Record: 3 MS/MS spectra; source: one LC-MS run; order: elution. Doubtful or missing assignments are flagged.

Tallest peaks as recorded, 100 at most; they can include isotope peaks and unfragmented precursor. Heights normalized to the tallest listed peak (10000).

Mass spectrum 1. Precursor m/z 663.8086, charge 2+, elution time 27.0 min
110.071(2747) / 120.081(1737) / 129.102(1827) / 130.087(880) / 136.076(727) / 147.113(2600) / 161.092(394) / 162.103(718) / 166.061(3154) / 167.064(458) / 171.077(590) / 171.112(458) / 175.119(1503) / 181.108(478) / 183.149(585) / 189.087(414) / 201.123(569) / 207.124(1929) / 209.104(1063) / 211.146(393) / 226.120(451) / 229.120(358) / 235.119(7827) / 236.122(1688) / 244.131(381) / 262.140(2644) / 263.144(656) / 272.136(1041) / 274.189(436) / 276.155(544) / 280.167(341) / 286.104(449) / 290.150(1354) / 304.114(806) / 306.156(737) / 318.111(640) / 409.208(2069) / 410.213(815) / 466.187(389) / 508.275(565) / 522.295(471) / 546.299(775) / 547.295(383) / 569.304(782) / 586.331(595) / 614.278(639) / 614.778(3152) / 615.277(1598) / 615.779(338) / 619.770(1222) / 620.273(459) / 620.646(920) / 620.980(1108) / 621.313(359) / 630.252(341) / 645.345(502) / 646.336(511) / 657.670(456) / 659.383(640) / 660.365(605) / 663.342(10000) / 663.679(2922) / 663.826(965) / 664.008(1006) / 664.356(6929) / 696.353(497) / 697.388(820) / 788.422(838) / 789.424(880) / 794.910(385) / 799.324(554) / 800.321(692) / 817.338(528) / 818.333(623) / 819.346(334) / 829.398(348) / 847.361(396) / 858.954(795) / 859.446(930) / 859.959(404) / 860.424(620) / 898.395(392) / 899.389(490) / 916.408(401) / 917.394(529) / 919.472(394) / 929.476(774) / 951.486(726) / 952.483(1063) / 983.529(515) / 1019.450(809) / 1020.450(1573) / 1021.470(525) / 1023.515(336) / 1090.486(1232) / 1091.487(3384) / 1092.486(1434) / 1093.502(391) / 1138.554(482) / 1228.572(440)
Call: STDAYELSVAN(deam)R, probability 0.65; another sequence or form, probability 0.35
Annotation: [(175.12, "y1"), (290.15, "y2"), (952.48, "y8"), (272.14, "y2-H2O"), (789.42, "y7"), (1019.45, "b10-H2O"), (304.11, "b3"), (136.08, "Y immonium"), (660.37, "y6"), (171.08, "b2-H2O"), (1138.55, "y10"), (286.10, "b3-H2O"), (189.09, "b2"), (161.09, "a2"), (547.30, "y5"), (1023.52, "y9")]

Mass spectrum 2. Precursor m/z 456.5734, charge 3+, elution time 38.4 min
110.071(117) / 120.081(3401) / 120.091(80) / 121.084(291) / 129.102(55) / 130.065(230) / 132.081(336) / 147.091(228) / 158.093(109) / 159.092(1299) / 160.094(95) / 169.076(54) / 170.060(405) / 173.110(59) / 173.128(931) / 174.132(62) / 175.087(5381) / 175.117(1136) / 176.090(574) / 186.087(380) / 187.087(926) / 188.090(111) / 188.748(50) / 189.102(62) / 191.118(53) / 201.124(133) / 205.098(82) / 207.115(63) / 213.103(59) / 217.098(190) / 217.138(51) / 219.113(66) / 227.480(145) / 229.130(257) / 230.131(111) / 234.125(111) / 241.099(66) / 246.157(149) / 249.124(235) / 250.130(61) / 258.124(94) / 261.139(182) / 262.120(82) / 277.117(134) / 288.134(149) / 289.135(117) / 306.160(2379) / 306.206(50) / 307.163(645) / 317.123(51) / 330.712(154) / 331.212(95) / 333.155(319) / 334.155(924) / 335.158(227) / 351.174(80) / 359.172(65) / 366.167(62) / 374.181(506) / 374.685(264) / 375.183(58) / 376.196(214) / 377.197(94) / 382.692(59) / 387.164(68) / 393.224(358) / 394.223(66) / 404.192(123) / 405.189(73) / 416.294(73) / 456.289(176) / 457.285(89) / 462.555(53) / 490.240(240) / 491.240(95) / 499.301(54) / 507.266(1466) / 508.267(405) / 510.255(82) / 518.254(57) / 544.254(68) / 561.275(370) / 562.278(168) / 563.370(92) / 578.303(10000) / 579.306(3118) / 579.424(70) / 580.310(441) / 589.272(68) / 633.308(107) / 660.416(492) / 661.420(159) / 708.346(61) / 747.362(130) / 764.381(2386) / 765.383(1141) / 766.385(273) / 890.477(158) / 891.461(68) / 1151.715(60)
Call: TVFEDDPFLKR at M+1, probability 0.45; another sequence or form, probability 0.55
Annotation: [(120.08, "F immonium"), (175.12, "y1"), (173.13, "a2"), (660.42, "y5"), (121.08, "F immonium 13C"), (661.42, "y5 13C"), (890.48, "y7"), (330.71, "y5^2"), (201.12, "b2"), (158.09, "y1-NH3"), (331.21, "y5^2 13C"), (563.37, "y4"), (510.26, "y8^2"), (416.29, "y3"), (174.13, "a2 13C")]

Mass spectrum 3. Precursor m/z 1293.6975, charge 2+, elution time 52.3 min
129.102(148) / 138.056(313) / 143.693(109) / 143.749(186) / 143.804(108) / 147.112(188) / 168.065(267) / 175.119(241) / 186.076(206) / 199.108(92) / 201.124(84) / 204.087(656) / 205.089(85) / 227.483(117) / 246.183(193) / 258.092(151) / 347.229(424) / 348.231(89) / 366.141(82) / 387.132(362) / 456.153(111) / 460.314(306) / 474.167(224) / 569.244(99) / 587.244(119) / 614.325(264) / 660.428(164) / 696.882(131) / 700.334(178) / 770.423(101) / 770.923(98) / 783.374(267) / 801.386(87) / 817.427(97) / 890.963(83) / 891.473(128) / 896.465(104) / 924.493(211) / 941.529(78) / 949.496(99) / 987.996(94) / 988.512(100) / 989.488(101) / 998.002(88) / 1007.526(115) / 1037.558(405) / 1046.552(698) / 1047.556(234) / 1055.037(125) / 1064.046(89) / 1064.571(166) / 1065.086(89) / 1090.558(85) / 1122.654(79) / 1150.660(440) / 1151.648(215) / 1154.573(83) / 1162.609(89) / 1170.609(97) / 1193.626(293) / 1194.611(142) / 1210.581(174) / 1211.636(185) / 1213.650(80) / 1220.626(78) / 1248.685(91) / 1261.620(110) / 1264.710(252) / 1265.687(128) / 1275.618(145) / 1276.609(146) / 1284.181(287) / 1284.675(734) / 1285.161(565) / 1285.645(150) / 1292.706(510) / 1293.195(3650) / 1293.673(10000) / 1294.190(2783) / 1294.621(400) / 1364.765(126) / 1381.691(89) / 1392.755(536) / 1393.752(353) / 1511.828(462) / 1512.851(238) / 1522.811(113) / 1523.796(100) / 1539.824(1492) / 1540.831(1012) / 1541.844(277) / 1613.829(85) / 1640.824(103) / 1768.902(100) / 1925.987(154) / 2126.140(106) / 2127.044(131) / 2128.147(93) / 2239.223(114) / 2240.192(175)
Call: LSQERPNVLLNQFPC(cam)ESLLTVK at M+1, probability 0.99
Protein match: Tubulin tyrosine ligase like 12 (TTLL12, Q08E58)
Annotation: [(1293.20, "p^2"), (1539.82, "b13"), (1540.83, "b13 13C"), (1284.68, "p-NH3^2"), (1046.55, "y9"), (1392.76, "b12"), (1511.83, "a13"), (1150.66, "b10"), (347.23, "y3"), (1037.56, "b9"), (387.13, "int. PC(cam)E"), (1393.75, "b12 13C"), (460.31, "y4"), (1193.63, "y10"), (1284.18, "p-H2O^2"), (1541.84, "b13 13C2"), (614.33, "b5"), (1264.71, "b11"), (1047.56, "y9 13C"), (474.17, "int. PC(cam)ES"), (924.49, "b8"), (246.18, "y2"), (147.11, "y1"), (1211.64, "b21-NH3^2"), (700.33, "int. PC(cam)ESLL"), (2240.19, "y19-NH3"), (1064.57, "y18^2"), (660.43, "y6"), (1925.99, "b16"), (258.09, "int. PC(cam)"), (129.10, "y1-H2O"), (696.88, "b12^2"), (1364.77, "a12"), (1055.04, "b18-NH3^2"), (2239.22, "y19-H2O"), (1522.81, "b13-NH3"), (770.42, "b13^2"), (949.50, "y8"), (770.92, "b13^2 13C"), (1170.61, "b20^2"), (2128.15, "y18"), (348.23, "y3 13C"), (998.00, "b17-H2O^2"), (201.12, "b2")]

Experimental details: In terms of species, the sample is from Bos taurus. Recorded for this sample: strain: Holstein; material: rumen epithelium. The protease used was trypsin. The fragmentation method was HCD, and the measurements were made on Q Exactive HF.